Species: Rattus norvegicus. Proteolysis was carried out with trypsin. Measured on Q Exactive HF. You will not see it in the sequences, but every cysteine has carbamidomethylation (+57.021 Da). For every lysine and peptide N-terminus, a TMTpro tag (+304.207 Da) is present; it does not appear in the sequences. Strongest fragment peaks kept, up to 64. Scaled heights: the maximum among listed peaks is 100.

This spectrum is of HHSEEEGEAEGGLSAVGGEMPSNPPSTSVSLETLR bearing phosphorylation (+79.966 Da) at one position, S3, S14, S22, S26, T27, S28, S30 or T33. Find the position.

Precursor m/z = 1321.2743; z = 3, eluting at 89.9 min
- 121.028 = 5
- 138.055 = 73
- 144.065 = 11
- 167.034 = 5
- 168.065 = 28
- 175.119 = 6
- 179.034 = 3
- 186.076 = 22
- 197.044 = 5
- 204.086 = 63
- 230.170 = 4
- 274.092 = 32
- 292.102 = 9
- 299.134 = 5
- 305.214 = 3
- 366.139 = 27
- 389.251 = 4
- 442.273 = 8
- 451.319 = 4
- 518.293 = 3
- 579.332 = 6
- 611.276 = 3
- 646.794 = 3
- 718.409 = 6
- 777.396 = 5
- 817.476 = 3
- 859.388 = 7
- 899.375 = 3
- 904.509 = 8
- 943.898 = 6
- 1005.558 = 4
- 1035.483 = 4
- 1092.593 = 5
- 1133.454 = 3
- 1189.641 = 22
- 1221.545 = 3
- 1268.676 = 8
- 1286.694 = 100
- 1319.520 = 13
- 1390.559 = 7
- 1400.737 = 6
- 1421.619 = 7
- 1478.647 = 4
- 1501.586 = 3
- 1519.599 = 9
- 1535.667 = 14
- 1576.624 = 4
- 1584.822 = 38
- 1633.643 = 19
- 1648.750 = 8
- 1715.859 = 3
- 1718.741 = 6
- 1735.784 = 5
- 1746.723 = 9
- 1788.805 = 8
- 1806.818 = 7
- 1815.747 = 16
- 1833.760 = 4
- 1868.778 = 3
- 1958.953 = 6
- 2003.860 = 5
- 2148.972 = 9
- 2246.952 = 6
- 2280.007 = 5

The assignment to S3 agrees with b8 at 1319.520, b10 at 1519.599 and b12 at 1633.643, while the assignment to S14 does not. The fragment evidence, b8 at 1319.520, y15 at 1584.822 and b12 at 1633.643, agrees with S3 but not with S22. ion(s): y11 at 1189.641, y12 at 1286.694 and y15 at 1584.822 | fits: S3 | does not fit: S26. The modification is placed on S3, which gives HHS[+79.9663]EEEGEAEGGLSAVGGEMPSNPPSTSVSLETLR.

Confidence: very high, 99%
Peak assignments:
1286.694  y12
1584.822  y15
1189.641  y11
1633.643  b12
1815.747  b14-H2O
1535.667  b12-H3PO4
1319.520  b8
1519.599  b10
1746.723  b13
2148.972  b19-H3PO4
442.273  b1
1788.805  b33-H3PO4(2+)
1268.676  y12-H2O
904.509  y8
1648.750  b13-H3PO4
1421.619  b10-H3PO4
1390.559  b9
1806.818  b15-H3PO4
943.898  b15-H2O(2+)
1958.953  y19
2246.952  b19
1400.737  y13
718.409  y6
1718.741  a13
175.119  y1
579.332  b2
1092.593  y10
1735.784  b14-H3PO4
777.396  b4-H3PO4
2003.860  b16
2280.007  b20-H3PO4
299.134  internal PSN
1833.760  b14
1005.558  y9
1576.624  b11
1478.647  b11-H3PO4
389.251  y3
1035.483  b6-H3PO4
1715.859  y16
1501.586  b10-H2O
611.276  b8-H3PO4(2+)
817.476  y7
646.794  b9-H3PO4(2+)
518.293  y4
305.214  whole tag
1133.454  b6
1221.545  b8-H3PO4